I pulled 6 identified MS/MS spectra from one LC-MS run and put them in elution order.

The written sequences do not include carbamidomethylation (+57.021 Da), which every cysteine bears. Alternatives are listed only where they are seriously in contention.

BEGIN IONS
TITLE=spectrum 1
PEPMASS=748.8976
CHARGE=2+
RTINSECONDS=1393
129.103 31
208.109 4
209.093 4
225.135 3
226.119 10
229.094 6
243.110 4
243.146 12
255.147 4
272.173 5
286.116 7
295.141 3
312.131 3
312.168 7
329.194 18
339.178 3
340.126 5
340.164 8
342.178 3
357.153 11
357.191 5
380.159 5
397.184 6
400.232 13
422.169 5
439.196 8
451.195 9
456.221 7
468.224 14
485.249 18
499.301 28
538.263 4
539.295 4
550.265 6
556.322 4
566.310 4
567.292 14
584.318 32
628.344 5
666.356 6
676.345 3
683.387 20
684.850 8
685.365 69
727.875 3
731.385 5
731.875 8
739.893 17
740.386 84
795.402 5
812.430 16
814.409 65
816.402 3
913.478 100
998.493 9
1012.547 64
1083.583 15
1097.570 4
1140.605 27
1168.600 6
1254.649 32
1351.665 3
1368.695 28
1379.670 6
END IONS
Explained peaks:
* 272.173 = y2
* 329.194 = y3
* 400.232 = y4
* 499.301 = y5
* 628.344 = y6
* 685.365 = y7
* 814.409 = y8
* 913.478 = y9
* 1012.547 = y10
* 1083.583 = y11
* 1140.605 = y12
* 1254.649 = y13
* 1368.695 = y14
* 684.850 = y14 2+
* 243.146 = b2
* 357.191 = b3
* 485.249 = b5
* 584.318 = b6
* 683.387 = b7
* 812.430 = b8
* 998.493 = b10
* 1097.570 = b11
* 1168.600 = b12
* 255.147 = y2-NH3
* 312.168 = y3-NH3
* 1351.665 = y14-NH3
* 225.135 = b2-H2O
* 226.119 = b2-NH3
* 339.178 = b3-H2O
* 340.164 = b3-NH3
* 397.184 = b4-NH3
* 468.224 = b5-NH3
* 566.310 = b6-H2O
* 567.292 = b6-NH3
* 666.356 = b7-NH3
* 795.402 = b8-NH3
* 556.322 = a6
* 739.893 = parent-H2O 2+
* 740.386 = parent-NH3 2+
* 229.094 = int NN
* 243.110 = int NGA
* 286.116 = int NNG
* 342.178 = int NGAV
* 357.153 = int NNGA
Best hit: KNNGAVVEGEVAGPR
Est. probability: 99%
Intensity explained: 87% | Backbone bonds with an ion: 13 of 14 | Protein: Leucine-rich repeat and immunoglobulin-like domain-containing nogo receptor-interacting protein 2 (LINGO2, Q7L985)

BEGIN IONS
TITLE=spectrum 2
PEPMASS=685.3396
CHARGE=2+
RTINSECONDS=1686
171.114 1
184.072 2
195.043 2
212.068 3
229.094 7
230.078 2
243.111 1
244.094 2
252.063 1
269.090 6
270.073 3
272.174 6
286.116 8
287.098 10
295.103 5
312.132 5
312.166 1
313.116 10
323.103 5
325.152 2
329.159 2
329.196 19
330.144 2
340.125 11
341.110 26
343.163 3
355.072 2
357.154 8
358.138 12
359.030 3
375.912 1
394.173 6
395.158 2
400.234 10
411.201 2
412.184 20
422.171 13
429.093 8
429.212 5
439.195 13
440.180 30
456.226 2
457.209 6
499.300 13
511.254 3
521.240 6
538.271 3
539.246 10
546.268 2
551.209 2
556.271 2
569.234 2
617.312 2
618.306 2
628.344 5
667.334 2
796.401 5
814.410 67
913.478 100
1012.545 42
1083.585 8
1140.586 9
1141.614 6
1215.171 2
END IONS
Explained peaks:
* 272.174 = y2
* 329.196 = y3
* 400.234 = y4
* 499.300 = y5
* 628.344 = y6
* 814.410 = y8
* 913.478 = y9
* 1012.545 = y10
* 1083.585 = y11
* 230.078 = b2
* 287.098 = b3
* 358.138 = b4
* 457.209 = b5
* 556.271 = b6
* 312.166 = y3-NH3
* 796.401 = y8-H2O
* 212.068 = b2-H2O
* 269.090 = b3-H2O
* 270.073 = b3-NH3
* 340.125 = b4-H2O
* 341.110 = b4-NH3
* 439.195 = b5-H2O
* 440.180 = b5-NH3
* 538.271 = b6-H2O
* 539.246 = b6-NH3
* 330.144 = a4
* 429.212 = a5
* 171.114 = int AV
* 244.094 = int N[+0.9840]GA
* 343.163 = int N[+0.9840]GAV
Best hit: NN[+0.9840]GAVVEGEVAGPR
Est. probability: 98%
Intensity explained: 73% | Backbone bonds with an ion: 10 of 13 | Protein: Leucine-rich repeat and immunoglobulin-like domain-containing nogo receptor-interacting protein 2 (LINGO2, Q7L985)

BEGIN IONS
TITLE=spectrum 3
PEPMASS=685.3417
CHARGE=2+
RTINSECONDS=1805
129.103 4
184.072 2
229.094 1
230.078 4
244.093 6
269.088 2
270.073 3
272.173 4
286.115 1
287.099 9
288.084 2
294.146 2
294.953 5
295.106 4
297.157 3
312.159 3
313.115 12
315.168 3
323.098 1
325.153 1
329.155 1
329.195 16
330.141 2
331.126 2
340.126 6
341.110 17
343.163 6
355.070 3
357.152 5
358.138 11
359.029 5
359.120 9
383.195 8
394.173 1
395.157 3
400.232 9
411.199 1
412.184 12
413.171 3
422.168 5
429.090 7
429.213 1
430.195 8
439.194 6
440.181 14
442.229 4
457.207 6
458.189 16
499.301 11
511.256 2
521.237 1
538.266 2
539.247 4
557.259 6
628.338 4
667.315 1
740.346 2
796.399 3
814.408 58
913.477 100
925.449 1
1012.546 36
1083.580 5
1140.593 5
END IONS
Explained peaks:
* 272.173 = y2
* 329.195 = y3
* 400.232 = y4
* 499.301 = y5
* 628.338 = y6
* 814.408 = y8
* 913.477 = y9
* 1012.546 = y10
* 1083.580 = y11
* 230.078 = b2
* 287.099 = b3
* 358.138 = b4
* 457.207 = b5
* 796.399 = y8-H2O
* 269.088 = b3-H2O
* 270.073 = b3-NH3
* 340.126 = b4-H2O
* 341.110 = b4-NH3
* 439.194 = b5-H2O
* 440.181 = b5-NH3
* 538.266 = b6-H2O
* 539.247 = b6-NH3
* 330.141 = a4
* 429.213 = a5
* 244.093 = int N[+0.9840]GA
* 343.163 = int N[+0.9840]GAV
Best hit: NN[+0.9840]GAVVEGEVAGPR
Est. probability: 98%
Intensity explained: 69% | Backbone bonds with an ion: 10 of 13 | Protein: Leucine-rich repeat and immunoglobulin-like domain-containing nogo receptor-interacting protein 2 (LINGO2, Q7L985)

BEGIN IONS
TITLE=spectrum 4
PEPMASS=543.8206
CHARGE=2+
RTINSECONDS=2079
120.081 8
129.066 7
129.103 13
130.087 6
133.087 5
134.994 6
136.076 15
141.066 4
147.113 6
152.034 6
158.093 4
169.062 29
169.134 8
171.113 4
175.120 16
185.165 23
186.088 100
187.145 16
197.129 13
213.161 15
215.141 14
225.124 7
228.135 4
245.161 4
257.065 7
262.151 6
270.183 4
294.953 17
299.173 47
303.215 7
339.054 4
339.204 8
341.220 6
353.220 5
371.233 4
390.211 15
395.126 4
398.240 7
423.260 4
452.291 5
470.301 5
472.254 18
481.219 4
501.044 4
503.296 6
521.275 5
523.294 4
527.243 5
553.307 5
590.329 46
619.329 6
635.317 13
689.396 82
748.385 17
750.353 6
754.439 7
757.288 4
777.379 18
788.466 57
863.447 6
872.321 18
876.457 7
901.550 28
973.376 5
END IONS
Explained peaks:
* 175.120 = y1
* 262.151 = y2
* 390.211 = y3
* 503.296 = y4
* 590.329 = y5
* 689.396 = y6
* 788.466 = y7
* 901.550 = y8
* 186.088 = b2
* 299.173 = b3
* 398.240 = b4
* 169.062 = b2-NH3
* 158.093 = a2
* 185.165 = int IV-CO
* 213.161 = int IV
* 341.220 = int QIV
Best hit: GQIVVSLQSR
Est. probability: 99%
Intensity explained: 57% | Backbone bonds with an ion: 8 of 9 | Protein: E3 ubiquitin-protein ligase SMURF2 (SMURF2, Q9HAU4)

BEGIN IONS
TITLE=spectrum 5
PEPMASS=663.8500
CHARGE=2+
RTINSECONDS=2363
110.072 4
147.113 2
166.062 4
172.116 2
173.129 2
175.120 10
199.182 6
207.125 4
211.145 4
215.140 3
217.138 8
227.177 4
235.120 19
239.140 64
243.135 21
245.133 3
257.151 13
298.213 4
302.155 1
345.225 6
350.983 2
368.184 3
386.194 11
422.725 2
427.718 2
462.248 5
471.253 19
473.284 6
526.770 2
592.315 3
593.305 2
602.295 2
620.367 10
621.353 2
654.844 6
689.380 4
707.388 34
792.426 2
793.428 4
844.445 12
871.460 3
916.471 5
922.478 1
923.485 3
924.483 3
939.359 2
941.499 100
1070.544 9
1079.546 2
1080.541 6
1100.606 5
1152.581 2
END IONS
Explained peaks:
* 175.120 = y1
* 345.225 = y3
* 473.284 = y4
* 707.388 = y6
* 844.445 = y7
* 422.725 = y7 2+
* 941.499 = y8
* 471.253 = y8 2+
* 1070.544 = y9
* 592.315 = y10 2+
* 257.151 = b2
* 386.194 = b3
* 1152.581 = b10
* 689.380 = y6-H2O
* 923.485 = y8-H2O
* 462.248 = y8-H2O 2+
* 526.770 = y9-H2O 2+
* 239.140 = b2-H2O
* 368.184 = b3-H2O
* 602.295 = b5-H2O
* 654.844 = parent-H2O 2+
* 207.125 = int PH-CO
* 215.140 = int IE-CO
* 235.120 = int PH
* 243.135 = int IE
* 110.072 = immonium H
* 924.483 = y8-H2O M+1
Best hit: [+42.0106]-TIEPHSFQGLR
Est. probability: 99%
Intensity explained: 81% | Backbone bonds with an ion: 8 of 10 | Protein: Leucine-rich repeat and immunoglobulin-like domain-containing nogo receptor-interacting protein 2 (LINGO2, Q7L985)

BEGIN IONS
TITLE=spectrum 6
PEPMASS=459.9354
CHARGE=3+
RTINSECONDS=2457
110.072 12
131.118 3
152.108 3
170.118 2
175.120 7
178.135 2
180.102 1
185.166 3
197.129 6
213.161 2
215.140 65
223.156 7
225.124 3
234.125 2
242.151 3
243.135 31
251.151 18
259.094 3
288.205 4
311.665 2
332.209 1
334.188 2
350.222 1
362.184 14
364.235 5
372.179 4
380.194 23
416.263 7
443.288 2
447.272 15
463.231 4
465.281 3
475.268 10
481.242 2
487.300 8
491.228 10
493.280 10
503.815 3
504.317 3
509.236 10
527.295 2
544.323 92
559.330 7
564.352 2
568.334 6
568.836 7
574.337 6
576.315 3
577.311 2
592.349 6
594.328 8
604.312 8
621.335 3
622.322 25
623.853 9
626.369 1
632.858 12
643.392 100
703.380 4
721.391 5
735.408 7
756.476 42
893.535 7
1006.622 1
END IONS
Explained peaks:
* 175.120 = y1
* 288.205 = y2
* 416.263 = y3
* 487.300 = y4
* 544.323 = y5
* 643.392 = y6
* 756.476 = y7
* 893.535 = y8
* 447.272 = y8 2+
* 1006.622 = y9
* 503.815 = y9 2+
* 568.334 = y10 2+
* 632.858 = y11 2+
* 243.135 = b2
* 372.179 = b3
* 622.322 = b5
* 311.665 = b5 2+
* 735.408 = b6
* 527.295 = y5-NH3
* 626.369 = y6-NH3
* 559.330 = y10-H2O 2+
* 623.853 = y11-H2O 2+
* 225.124 = b2-H2O
* 604.312 = b5-H2O
* 215.140 = a2
* 594.328 = a5
* 185.166 = int IV-CO
* 213.161 = int IV
* 223.156 = int LH-CO
* 242.151 = int QL
* 251.151 = int LH
* 259.094 = int Q[+0.9840]E
* 350.222 = int HIV
* 362.184 = int ELH-H2O
* 364.235 = int LHI
* 380.194 = int ELH
* 493.280 = int ELHI
* 509.236 = int Q[+0.9840]ELH
* 110.072 = immonium H
* 504.317 = y9 2+ M+1
* 568.836 = y10 2+ M+1
Best hit: LQ[+0.9840]ELHIVGAQLR
Est. probability: 99%
Intensity explained: 88% | Backbone bonds with an ion: 11 of 11 | Protein: Leucine-rich repeat and immunoglobulin-like domain-containing nogo receptor-interacting protein 2 (LINGO2, Q7L985)

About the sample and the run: Organism of origin: Homo sapiens. The sample was digested using trypsin. Precursors were fragmented using HCD.